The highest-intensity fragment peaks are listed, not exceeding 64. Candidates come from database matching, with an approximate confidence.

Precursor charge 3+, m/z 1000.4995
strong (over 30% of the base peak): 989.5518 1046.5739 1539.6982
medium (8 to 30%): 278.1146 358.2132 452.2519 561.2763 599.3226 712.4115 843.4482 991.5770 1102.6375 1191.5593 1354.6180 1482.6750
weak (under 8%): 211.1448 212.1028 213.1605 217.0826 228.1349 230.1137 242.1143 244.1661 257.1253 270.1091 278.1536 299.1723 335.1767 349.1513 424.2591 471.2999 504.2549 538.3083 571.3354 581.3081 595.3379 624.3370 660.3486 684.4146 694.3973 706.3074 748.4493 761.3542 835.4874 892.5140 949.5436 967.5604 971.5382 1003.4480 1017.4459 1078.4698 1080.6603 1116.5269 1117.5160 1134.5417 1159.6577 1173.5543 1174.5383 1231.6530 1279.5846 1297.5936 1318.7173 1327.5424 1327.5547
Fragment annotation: y9 = 989.5518 | b13 = 1539.6982 | internal PGSPIF = 599.3226 | y10 = 1102.6375 | b11 = 1354.6180 | internal YN = 278.1146 | b10 = 1191.5593 | internal PGSPI = 452.2519 | internal PIF = 358.2132 | b2 = 213.1605 | b10-18 = 1173.5543 | y12 = 1318.7173 | y4 = 538.3083 | y6 = 748.4493 | internal SE = 217.0826 | y7 = 835.4874 | internal PIFI = 471.2999 | b10-17 = 1174.5383 | internal YNA = 349.1513 | internal PGS = 242.1143 | internal NAA = 257.1253 | internal IP = 211.1448 | internal AAS-18 = 212.1028 | y2 = 278.1536 | b9 = 1078.4698 | internal AAS = 230.1137 | y9-18 = 971.5382
Sequence: VLSED[Carbamidomethyl]NFESLYNAAASEIPGSPIFIMK
P(correct): 0.20
Other contenders: VLSE[Carbamidomethyl]DNFESLYNAAASEIPGSPIFIMK [0.15]; VLSEDNFE[Carbamidomethyl]SLYNAAASEIPGSPIFIMK [0.15]; VLSEDNFESLYNAAASE[Carbamidomethyl]IPGSPIFIMK [0.10]
Too few site-determining ions to place the modification firmly.
Observed mass: 2998.477 Da

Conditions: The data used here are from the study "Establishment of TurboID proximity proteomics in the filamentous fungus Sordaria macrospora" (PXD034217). Sample from Sordaria macrospora. Mycelium ground in liquid nitrogen, lysed, SDS-denatured; biotinylated proteins enriched on Strep-Tactin Sepharose, short SDS-PAGE, in-gel trypsin digest, C18 StageTips; nanoLC C18 50 cm, Q Exactive HF, HCD, label-free quantification (MaxQuant). Sample details: material: mycelium; medium: Sordaria Westergaard's medium with 50 nM biotin and 40 mg/L arginine; time: 4 days growth; treatment: biotin boost 10 µM, 30 min; extract: biotin affinity purification (Strep-Tactin). For digestion, trypsin was used. Spectra from Q Exactive HF. Note that fragments of known charge are reported as if singly charged.